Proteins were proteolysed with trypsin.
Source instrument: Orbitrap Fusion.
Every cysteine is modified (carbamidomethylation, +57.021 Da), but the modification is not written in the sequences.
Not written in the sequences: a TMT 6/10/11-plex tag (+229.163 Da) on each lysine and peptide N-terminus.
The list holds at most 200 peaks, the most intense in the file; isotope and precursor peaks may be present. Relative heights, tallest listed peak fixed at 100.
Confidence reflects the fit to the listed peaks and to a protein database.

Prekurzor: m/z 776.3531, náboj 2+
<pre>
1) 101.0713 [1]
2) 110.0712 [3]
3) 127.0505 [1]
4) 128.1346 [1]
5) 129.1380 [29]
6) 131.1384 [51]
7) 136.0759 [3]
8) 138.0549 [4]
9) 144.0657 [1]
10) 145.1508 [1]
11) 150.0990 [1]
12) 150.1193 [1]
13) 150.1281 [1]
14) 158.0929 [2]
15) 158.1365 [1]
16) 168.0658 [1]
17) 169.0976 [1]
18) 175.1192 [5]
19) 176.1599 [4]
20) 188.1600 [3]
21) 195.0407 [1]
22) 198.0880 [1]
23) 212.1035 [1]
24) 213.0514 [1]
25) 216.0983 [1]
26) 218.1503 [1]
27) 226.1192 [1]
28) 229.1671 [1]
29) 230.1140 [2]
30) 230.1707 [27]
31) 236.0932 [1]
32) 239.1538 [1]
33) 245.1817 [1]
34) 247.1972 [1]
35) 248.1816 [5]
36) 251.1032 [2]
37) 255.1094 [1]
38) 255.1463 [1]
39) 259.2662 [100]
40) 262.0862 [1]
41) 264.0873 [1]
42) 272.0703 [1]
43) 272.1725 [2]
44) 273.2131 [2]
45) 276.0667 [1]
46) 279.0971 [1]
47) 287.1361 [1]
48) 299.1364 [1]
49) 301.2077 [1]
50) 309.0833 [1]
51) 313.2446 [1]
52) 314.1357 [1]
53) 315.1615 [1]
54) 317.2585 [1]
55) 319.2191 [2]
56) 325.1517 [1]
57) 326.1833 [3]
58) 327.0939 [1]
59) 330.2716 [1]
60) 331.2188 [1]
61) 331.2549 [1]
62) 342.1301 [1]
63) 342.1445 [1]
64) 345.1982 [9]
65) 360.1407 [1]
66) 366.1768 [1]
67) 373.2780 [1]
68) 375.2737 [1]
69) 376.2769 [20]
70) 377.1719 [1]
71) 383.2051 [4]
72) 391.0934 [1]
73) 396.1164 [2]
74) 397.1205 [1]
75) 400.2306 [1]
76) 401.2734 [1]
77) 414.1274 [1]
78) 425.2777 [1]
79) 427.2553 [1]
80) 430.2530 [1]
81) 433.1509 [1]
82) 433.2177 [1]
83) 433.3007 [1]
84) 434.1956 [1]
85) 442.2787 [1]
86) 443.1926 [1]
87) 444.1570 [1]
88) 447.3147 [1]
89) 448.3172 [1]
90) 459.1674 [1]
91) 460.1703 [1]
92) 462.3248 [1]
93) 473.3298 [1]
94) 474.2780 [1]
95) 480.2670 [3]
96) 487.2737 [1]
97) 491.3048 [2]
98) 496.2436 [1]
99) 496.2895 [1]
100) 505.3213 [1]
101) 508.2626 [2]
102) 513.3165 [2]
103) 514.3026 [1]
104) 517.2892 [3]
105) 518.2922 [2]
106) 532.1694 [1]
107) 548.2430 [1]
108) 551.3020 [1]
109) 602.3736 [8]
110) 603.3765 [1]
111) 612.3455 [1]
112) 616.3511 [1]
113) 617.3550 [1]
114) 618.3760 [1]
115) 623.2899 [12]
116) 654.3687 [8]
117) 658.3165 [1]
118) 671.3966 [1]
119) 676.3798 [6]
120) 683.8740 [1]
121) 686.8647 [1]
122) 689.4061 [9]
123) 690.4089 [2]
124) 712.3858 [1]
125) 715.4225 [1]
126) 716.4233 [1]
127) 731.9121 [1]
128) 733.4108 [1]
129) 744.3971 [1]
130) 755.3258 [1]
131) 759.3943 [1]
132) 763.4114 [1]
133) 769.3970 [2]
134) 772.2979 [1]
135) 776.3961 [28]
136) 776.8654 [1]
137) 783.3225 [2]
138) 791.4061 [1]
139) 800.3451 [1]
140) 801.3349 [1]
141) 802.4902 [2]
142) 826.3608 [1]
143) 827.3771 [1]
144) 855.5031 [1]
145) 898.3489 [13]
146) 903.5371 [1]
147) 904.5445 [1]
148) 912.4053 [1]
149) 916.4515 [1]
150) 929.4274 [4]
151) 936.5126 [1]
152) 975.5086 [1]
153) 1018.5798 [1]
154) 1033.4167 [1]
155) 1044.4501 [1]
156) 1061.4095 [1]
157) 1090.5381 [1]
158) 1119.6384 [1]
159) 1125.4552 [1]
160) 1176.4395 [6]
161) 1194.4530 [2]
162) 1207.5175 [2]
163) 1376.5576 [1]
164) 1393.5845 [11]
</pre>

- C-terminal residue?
  Residue: lysine (K).

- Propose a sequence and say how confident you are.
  {"DYDCDYDK": "99%"}

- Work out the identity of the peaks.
  reporter at 131.1384 | reporter at 129.1380 | whole tag at 230.1707 | y1 at 376.2769 | b5 at 898.3489 | b3 at 623.2899 | b1 at 345.1982 | y3 at 654.3687 | b7 at 1176.4395 | y5 at 929.4274 | immonium Y at 136.0759 | a2 at 480.2670 | b2 at 508.2626 | y2 at 491.3048 | b4 at 783.3225 | y7 at 1207.5175 | y4 at 769.3970 | y6 at 1044.4501 | a4 at 755.3258 | a6 at 1033.4167 | b6 at 1061.4095 | reporter at 128.1346 | y5-NH3 at 912.4053 | internal DCD at 391.0934 | y2-NH3 at 474.2780